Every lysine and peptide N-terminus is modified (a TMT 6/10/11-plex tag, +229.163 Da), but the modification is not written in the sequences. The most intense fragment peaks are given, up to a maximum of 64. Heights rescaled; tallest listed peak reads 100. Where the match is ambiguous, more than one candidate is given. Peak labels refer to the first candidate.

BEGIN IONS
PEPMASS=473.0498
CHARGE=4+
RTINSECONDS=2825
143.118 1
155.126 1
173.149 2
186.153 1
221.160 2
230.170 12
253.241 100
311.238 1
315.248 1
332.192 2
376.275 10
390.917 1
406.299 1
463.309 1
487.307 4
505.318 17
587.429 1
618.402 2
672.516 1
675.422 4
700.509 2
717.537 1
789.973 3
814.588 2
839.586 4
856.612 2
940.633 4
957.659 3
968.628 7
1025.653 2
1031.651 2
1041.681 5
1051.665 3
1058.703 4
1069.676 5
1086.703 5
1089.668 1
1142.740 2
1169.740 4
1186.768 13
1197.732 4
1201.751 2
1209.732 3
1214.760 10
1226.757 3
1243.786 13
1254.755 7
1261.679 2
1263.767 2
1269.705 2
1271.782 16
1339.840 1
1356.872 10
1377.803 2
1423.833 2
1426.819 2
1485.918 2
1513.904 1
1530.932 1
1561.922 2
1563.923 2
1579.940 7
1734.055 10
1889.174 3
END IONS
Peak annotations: y1 +K 376.275; y2 +E 505.318; y3 +I 618.402; y4 +G 675.422; b1 +K 587.429; b2 +L 700.509; b3 +R 856.612; b5 +ET 1086.703; b6 +Q 1214.760; b7 +G 1271.782; b9 +IE 1513.904; y2-H2O 487.307; b3-NH3 839.586; b4-NH3 968.628; b5-NH3 1069.676; b6-NH3 1197.732; b7-NH3 1254.755; a2 672.516; a5 1058.703; a6 1186.768; a7 1243.786; a9 1485.918; parent 1889.174; cleaved tag 230.170
Call: KLRETQGIEK, high
Modified residues: only the fixed ones | Monoisotopic mass: 1888.1714 Da | Explained intensity: 43% | Backbone bonds with an ion: 8 of 9 | Protein: Catenin delta-1 (CTNND1, O60716) | Taxon: Homo sapiens | Measured neutral mass: 1888.170 Da | Stretches of unproven order: E4-T5

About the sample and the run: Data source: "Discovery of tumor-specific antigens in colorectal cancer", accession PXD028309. The origin of the sample is Homo sapiens. The sample: material: colon tissue (tumor and matched normal adjacent tissue); clinical group: colorectal cancer patient; extract: MHC class I immunoprecipitation (W6/32); tmt channels: normal adjacent tissue (126) and tumor (127N). The peptides come from proteins digested with trypsin. Instrument | Orbitrap Exploris 480.